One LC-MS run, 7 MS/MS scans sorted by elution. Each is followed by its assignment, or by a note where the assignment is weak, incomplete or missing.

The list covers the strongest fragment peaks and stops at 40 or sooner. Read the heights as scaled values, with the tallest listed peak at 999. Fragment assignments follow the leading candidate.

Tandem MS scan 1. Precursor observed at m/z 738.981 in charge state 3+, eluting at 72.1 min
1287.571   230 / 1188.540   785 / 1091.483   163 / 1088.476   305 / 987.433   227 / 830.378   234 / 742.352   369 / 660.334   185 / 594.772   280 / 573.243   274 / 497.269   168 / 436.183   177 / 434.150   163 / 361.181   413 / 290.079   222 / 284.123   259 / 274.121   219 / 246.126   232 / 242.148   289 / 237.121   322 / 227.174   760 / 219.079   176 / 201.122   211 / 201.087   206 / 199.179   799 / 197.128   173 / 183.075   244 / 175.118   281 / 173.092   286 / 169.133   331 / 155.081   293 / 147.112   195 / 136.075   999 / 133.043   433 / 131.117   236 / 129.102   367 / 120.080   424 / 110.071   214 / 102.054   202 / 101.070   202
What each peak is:
| m/z | ion |
|---|---|
| 147.112 | y1 +K |
| 436.183 | y3 +C[Carbamidomethyl]E |
| 573.243 | y4 +H |
| 830.378 | y7 +SGL |
| 1091.483 | y10 +GGF |
| 1188.540 | y11 +P |
| 594.772 | y11++ |
| 201.087 | b2 +EA |
| 129.102 | y1-H2O |
| 183.075 | b2-H2O |
| 284.123 | b3-H2O |
| 102.054 | a1 |
| 173.092 | a2 |
| 434.150 | int C[Carbamidomethyl]LC[Carbamidomethyl] |
| 110.071 | H immonium |
| 120.080 | F immonium |
| 133.043 | C(cam) immonium |
| 136.075 | Y immonium |
Peptide: EATYEC[Carbamidomethyl]LC[Carbamidomethyl]PGGFSGLHC[Carbamidomethyl]EK - high
Order taken from the database: E1-A2, T3-C8, G10-F12, S13-L15, C17-E18

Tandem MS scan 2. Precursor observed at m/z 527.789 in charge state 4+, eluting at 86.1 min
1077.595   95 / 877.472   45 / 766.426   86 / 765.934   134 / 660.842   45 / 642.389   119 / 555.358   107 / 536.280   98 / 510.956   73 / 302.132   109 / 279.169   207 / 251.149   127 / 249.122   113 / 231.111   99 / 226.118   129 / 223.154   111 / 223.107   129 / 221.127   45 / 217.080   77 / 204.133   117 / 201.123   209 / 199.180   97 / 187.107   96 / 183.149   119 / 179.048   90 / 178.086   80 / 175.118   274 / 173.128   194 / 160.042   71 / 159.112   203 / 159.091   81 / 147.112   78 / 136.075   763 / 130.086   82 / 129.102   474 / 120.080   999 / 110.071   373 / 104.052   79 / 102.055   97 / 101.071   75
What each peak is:
| m/z | ion |
|---|---|
| 175.118 | y1 +R |
| 536.280 | y4 +DVF |
| 877.472 | y7 +VNK |
| 1077.595 | y9 +TV |
| 765.934 | y13++ |
| 510.956 | y13+++ |
| 223.107 | a2 |
| 302.132 | int SVD |
| 120.080 | F immonium |
| 136.075 | Y immonium |
Peptide: YSVDIPLDKTVVNKDVFR - high
Order taken from the database: Y1-I5, P6-K9, T10-V11, V12-K14, D15-F17

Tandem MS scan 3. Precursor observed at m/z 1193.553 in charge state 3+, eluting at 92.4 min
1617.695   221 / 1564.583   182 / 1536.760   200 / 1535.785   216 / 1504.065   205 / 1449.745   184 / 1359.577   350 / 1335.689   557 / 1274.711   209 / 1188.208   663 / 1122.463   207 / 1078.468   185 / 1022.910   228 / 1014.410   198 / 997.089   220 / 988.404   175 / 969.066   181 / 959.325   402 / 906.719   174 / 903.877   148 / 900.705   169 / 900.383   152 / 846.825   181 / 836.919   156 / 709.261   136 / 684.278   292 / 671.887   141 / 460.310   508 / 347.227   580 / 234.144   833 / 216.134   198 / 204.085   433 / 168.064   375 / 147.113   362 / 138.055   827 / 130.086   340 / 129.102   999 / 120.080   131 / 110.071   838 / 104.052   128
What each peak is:
| m/z | ion |
|---|---|
| 147.113 | y1 +K |
| 234.144 | y2 +S |
| 347.227 | y3 +I |
| 460.310 | y4 +L |
| 1335.689 | y15 |
| 1535.785 | y17 +SL |
| 836.919 | y18++ +H |
| 684.278 | b5 |
| 959.325 | b7 +C[Carbamidomethyl]D |
| 709.261 | b11++ |
| 1564.583 | b12 +F |
| 846.825 | b13++ +Q |
| 1122.463 | b18++ |
| 129.102 | y1-H2O |
| 130.086 | y1-NH3 |
| 216.134 | y2-H2O |
| 104.052 | M immonium |
| 110.071 | H immonium |
| 120.080 | F immonium |
Peptide: KEC[Carbamidomethyl]EHC[Carbamidomethyl]DC[Carbamidomethyl]LQGFQLTHSLGGGTGSGMGTLLISK - high
Order taken from the database: K1-H5, C6-D7, C8-G11, L14-T15, S17-L18, G19-L29

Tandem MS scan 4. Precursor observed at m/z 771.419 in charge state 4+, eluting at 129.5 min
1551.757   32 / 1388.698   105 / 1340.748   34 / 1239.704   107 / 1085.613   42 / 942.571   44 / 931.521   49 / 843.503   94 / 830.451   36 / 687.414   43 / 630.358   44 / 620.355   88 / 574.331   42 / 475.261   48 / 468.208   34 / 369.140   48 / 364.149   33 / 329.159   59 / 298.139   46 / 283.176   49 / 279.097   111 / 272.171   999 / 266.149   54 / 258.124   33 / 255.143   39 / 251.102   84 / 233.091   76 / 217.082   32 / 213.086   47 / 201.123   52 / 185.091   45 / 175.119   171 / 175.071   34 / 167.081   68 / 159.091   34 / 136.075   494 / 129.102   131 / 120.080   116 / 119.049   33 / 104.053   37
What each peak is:
| m/z | ion |
|---|---|
| 175.119 | y1 +R |
| 475.261 | y4 +GKD |
| 159.091 | y4+++ |
| 574.331 | y5 +V |
| 687.414 | y6 +L |
| 843.503 | y8 +GV |
| 942.571 | y9 +V |
| 1239.704 | y12 +PAE |
| 620.355 | y12++ |
| 1340.748 | y13 +T |
| 1085.613 | y21++ |
| 369.140 | b4-H2O |
| 468.208 | b5-H2O |
| 175.071 | a2 |
| 283.176 | int PGK |
| 298.139 | int PAE |
| 329.159 | int WAA |
| 630.358 | int PGKTFV |
| 120.080 | F immonium |
Peptide: DSPSVWAAVPGKTFVSITPAEVGVLVGKDR - high
Order taken from the database: D1-V9, P10-I17, P19-E21, G23-V24, G27-D29

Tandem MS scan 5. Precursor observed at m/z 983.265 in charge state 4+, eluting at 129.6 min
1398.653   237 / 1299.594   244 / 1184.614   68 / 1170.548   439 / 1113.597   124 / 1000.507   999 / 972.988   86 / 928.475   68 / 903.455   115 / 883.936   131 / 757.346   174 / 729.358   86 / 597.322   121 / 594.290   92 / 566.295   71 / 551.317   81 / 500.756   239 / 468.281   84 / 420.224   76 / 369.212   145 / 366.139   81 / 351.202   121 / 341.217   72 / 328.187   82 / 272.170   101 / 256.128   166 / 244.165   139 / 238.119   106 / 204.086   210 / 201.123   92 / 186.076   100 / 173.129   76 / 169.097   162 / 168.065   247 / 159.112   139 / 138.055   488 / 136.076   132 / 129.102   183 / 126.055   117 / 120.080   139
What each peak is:
| m/z | ion |
|---|---|
| 244.165 | y2 +PK |
| 903.455 | y8 |
| 1000.507 | y9 +P |
| 500.756 | y9++ |
| 1113.597 | y10 +L |
| 129.102 | y1-H2O |
| 369.212 | b7-NH3++ |
| 238.119 | int PAS-H2O |
| 256.128 | int PAS |
| 328.187 | int LVD |
| 341.217 | int VIQ |
| 594.290 | int PPDGNL |
| 120.080 | F immonium |
| 136.076 | Y immonium |
Peptide: VDKVIQAQTAYSANPASQAFVLVDASAALPPDGNLYPK - low

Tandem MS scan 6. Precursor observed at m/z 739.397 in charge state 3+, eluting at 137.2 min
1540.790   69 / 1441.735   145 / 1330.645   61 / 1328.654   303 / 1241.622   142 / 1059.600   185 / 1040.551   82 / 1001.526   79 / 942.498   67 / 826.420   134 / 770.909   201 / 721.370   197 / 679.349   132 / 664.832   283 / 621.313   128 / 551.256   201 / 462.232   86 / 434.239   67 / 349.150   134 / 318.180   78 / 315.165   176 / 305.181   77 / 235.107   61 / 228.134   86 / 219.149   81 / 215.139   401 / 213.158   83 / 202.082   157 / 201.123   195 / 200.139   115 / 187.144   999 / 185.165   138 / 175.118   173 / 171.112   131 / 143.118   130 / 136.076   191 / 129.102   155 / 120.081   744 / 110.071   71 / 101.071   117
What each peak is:
| m/z | ion |
|---|---|
| 175.118 | y1 +R |
| 551.256 | y5 |
| 679.349 | y6 +K |
| 826.420 | y7 +F |
| 1040.551 | y9 +TL |
| 1241.622 | y12 +GGS |
| 621.313 | y12++ |
| 1328.654 | y13 +S |
| 664.832 | y13++ |
| 1441.735 | y14 +L |
| 721.370 | y14++ |
| 1540.790 | y15 +V |
| 770.909 | y15++ |
| 1001.526 | y19++ |
| 215.139 | b2 +TL |
| 187.144 | a2 |
| 185.165 | int IV-CO |
| 200.139 | int NI-CO |
| 201.123 | int LS |
| 202.082 | int SN |
| 213.158 | int IV |
| 228.134 | int NI |
| 235.107 | int FS |
| 315.165 | int SNI |
| 349.150 | int FSN |
| 462.232 | int LFSN |
| 120.081 | F immonium |
Peptide: TLFSNIVLSGGSTLFKGFGDR - very high
Order taken from the database: T1-L2, F3-I6, G10-S12, T13-L14, G17-D20

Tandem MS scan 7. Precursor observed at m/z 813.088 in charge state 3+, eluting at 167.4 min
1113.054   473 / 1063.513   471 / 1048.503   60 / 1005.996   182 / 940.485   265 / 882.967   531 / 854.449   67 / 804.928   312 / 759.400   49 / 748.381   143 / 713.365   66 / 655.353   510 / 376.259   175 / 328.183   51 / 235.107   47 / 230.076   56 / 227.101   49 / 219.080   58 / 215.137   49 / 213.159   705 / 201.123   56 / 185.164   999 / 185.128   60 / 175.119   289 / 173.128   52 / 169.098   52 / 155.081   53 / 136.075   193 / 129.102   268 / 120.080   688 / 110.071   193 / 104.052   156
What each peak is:
| m/z | ion |
|---|---|
| 175.119 | y1 +R |
| 655.353 | y11++ |
| 748.381 | y13++ +AD |
| 804.928 | y14++ +L |
| 854.449 | y15++ +V |
| 882.967 | y16++ +G |
| 940.485 | y17++ +D |
| 1005.996 | y18++ +M |
| 1063.513 | y19++ +D |
| 1113.054 | y20++ +V |
| 213.159 | b2 +VL |
| 185.164 | a2 |
| 185.128 | int LA |
| 328.183 | int LVD |
| 104.052 | M immonium |
| 120.080 | F immonium |
Peptide: VLVDMDGVLADFESGLLQGFRR - high
Order taken from the database: V1-L2, A10-D11, F12-R21

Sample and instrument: Organism: Mus musculus. Serial centrifugation of culture supernatant, 100,000 g pellet; NP-40 lysis, DTT/iodoacetamide, two-step trypsin digestion; C18 nanoLC 220 min gradient, Q Exactive data-dependent top15 HCD. The sample: strain: RAW264.7; material: small extracellular vesicles from maturing osteoclasts; treatment: RANKL 100 ng/mL and M-CSF 10 ng/mL; medium: alpha-MEM with 10% FBS; extract: 100,000 g pellet, tryptic digest. Proteins were proteolysed with trypsin. Which instrument? Q Exactive.